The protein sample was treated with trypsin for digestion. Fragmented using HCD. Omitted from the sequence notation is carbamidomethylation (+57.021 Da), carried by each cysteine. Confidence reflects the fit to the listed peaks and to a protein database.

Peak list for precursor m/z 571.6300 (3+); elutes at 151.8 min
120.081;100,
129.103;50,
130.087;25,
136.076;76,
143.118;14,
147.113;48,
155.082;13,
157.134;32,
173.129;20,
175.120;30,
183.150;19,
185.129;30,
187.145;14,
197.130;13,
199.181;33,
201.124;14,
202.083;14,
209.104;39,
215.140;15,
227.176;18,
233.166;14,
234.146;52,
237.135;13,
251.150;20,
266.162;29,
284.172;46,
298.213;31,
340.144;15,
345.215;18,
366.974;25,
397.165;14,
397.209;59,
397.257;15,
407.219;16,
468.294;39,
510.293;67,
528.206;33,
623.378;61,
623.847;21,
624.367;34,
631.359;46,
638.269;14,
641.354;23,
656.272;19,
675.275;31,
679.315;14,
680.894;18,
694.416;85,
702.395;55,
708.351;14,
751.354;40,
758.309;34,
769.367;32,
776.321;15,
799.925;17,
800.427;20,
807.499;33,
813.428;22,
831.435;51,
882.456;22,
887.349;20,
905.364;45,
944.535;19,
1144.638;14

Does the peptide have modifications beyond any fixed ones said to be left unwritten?
Yes: carbamylation on the N-terminus.

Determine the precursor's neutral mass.
1711.868 Da, where the mass equals 3 times (m/z − 1.00728).

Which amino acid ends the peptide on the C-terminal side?
Lysine, i.e. K.

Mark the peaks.
y1 (147.113), y2 (284.172), y3 (397.257), y4 (468.294), y5 (631.359), y6 (702.395), y7 (831.435), y10 (1144.638), y11²⁺ (641.354), y14²⁺ (799.925), b2 (202.083), b7 (769.367), b8 (882.456), y1-H2O (129.103), y1-NH3 (130.087), y2-H2O (266.162), y7-H2O (813.428), y7-H2O²⁺ (407.219), b6-H2O (638.269), b7-H2O (751.354), imm Y (136.076), y14²⁺ iso1 (800.427)

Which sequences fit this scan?
[Carbamyl]-ASMVHSLIEAYALHK
Reliability: high, 99%

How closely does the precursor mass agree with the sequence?
The expected m/z is 571.6311, making the error -2.0 ppm.

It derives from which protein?
Histone deacetylase 8 (HDAC8, Q9BY41), residues 38 to 52.

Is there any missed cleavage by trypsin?
None present.